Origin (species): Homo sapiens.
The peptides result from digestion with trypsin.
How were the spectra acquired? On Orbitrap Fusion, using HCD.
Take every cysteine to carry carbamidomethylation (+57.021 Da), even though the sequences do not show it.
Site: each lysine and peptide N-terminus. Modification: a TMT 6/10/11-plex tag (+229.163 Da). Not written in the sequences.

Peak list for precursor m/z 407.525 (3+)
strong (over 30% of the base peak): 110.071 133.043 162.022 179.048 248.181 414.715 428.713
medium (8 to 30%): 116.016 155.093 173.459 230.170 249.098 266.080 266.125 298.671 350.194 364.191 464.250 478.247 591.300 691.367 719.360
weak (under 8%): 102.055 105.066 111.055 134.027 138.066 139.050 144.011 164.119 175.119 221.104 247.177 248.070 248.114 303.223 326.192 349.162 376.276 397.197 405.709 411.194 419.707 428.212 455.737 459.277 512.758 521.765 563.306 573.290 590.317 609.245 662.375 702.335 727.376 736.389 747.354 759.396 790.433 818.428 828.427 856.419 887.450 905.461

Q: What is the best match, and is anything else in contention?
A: HQTMEVSC - 98%

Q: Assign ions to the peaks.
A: 179.048 y1+, 266.080 y2+, 298.671 b3++, 727.376 b4+, 364.191 b4++, 856.419 b5+, 428.713 b5++, 478.247 b6++, 521.765 b7++, 248.070 y2-H2O+, 419.707 b5-H2O++, 512.758 b7-H2O++, 828.427 a5+, 102.055 immonium E, 110.071 immonium H, 133.043 immonium C(cam), 230.170 intact tag